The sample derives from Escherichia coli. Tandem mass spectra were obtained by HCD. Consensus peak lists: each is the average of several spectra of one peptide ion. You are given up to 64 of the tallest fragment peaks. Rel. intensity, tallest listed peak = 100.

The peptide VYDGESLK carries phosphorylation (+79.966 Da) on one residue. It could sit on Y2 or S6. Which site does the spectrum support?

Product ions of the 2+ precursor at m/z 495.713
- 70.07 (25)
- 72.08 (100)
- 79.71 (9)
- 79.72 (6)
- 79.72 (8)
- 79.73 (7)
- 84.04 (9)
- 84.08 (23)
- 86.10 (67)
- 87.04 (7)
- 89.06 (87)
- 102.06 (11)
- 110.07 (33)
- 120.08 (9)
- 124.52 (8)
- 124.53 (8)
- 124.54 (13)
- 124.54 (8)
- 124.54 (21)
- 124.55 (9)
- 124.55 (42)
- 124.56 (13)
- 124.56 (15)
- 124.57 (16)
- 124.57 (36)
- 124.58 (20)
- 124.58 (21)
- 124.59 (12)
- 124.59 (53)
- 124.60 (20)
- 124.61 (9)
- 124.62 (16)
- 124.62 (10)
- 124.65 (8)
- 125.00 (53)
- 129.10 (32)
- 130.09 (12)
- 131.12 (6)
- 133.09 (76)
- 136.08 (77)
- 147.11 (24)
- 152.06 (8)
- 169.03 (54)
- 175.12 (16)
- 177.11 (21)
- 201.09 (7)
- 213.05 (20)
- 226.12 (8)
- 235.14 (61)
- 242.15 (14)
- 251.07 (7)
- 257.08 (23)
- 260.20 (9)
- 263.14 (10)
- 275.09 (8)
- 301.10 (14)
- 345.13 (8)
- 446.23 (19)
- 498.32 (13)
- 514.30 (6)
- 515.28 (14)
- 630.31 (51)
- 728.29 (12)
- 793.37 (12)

The modification resides on S6; written in full, VYDGES[+79.9663]LK. Evidence: b2 at 263.14 and y6 at 728.29. Fits S6. Does not fit Y2.

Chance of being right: 99%
Peak annotations: 72.08: immonium V, 84.04: immonium E-18, 84.08: immonium K-17, 86.10: immonium L/I, 102.06: immonium E, 129.10: y1-18, 130.09: y1-17, 136.08: immonium Y, 147.11: y1, 235.14: a2, 260.20: y2, 263.14: b2, 515.28: y5-98, 630.31: y6-98, 728.29: y6, 793.37: y7-98